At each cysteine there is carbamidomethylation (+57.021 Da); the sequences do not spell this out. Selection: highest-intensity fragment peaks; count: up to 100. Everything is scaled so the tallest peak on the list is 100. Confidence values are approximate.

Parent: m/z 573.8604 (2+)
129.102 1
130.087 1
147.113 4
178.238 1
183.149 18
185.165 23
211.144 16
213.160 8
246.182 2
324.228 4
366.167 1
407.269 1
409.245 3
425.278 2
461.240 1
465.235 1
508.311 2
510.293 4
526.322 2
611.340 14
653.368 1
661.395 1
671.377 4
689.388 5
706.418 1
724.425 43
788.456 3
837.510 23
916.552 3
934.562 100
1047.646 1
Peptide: VLPLLTTYVK
Certainty: confident
Elemental formula: C56H95N11O14
Precursor mass error: +0.2 ppm
Backbone bonds with an ion: 9 of 9
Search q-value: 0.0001
Protein match: Elongator complex protein 1 (LOC113503364, A0A7E5WLQ1)
Taxon: Trichoplusia ni
Precursor neutral mass: 1145.706 Da
Order not fixed by the main ion series: none
Peak assignments:
- y8, 934.56
- y6, 724.43
- y7, 837.51
- a2, 185.17
- int(LP-CO), 183.15
- int(LP), 211.14
- y5, 611.34
- b2, 213.16
- int(PLLTTY), 689.39
- y1, 147.11
- y4, 510.29
- int(LPL), 324.23
- y8-H2O, 916.55
- y3, 409.25
- y2, 246.18
- int(PLLT), 425.28
- int(PLLTT), 526.32
- y1-H2O, 129.10
- y1-NH3, 130.09
- int(TTYV), 465.24
- y6-H2O, 706.42
- y9, 1047.65
- int(TTY), 366.17

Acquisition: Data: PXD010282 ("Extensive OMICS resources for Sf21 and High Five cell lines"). The study's record names Spodoptera frugiperda and Trichoplusia ni. The sample: strain: High Five; material: cells; extract: tryptic peptides, high pH reversed-phase prefractionated; method: MaxQuant Andromeda peak list, HCD FTMS. Proteins were digested with trypsin. Processing: isotope clusters collapsed and converted to charge 1; other peaks left as measured.